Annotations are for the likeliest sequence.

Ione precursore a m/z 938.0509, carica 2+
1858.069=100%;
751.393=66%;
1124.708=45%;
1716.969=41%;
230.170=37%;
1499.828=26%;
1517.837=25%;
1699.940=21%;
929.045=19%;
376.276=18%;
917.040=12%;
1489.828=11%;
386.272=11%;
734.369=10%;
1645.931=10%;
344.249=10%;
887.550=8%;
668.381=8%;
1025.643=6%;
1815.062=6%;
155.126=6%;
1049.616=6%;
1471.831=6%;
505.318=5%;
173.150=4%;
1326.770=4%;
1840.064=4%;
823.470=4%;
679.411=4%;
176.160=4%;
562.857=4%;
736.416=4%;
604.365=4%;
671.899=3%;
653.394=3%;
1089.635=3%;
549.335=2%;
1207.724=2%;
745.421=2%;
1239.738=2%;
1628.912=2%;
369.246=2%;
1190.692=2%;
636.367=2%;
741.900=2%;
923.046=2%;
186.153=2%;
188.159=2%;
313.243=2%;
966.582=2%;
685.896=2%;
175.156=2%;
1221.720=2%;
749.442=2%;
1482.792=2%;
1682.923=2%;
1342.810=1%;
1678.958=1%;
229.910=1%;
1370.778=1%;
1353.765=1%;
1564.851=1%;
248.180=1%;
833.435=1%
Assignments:
ion	m/z
y1 +K(+229.16)	376.276
y2 +E	505.318
y3 +Y	668.381
y4 +K(+229.16)	1025.643
y5 +V	1124.708
y5^2	562.857
y6 +D	1239.738
y7 +S	1326.770
y8 +Y	1489.828
y8^2	745.421
b1 +(+229.16)-R	386.272
b2 +Y	549.335
b3 +S	636.367
b4 +D	751.393
b6 +VK(+229.16)	1207.724
b6^2	604.365
b7 +Y	1370.778
b7^2	685.896
b8 +E	1499.828
y6-H2O	1221.720
y8-H2O	1471.831
y8-H2O^2	736.416
b4-NH3	734.369
b5-NH3	833.435
b6-NH3	1190.692
b7-NH3	1353.765
b8-NH3	1482.792
b8-NH3^2	741.900
p-H2O^2	929.045
internal-VK(+229.16)YE	749.442
whole tag	230.170
Interpretation: (+229.16)-RYSDVK(+229.16)YEK(+229.16)
Est. probability: 0.99
Modified residues: a TMT 6/10/11-plex tag on the N-terminus, a TMT 6/10/11-plex tag on K6 and a TMT 6/10/11-plex tag on K9
Molecular formula: C77[13C]12H142N17[15N]3O23
Monoisotopic mass: 1874.0870 Da
Precursor error: +0.1 ppm
Matched intensity: 51%
Bond coverage: 8 of 8
Organism: Staphylococcus aureus
Measured neutral mass: 1874.087 Da
Residues whose order the peaks leave open: none

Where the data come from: Derived from Staphylococcus aureus. Recorded for this sample: tmt mix: ticagrelor doses and temperatures (2D thermal proteome profiling). Digest: trypsin. The mass spectrometer was Q Exactive.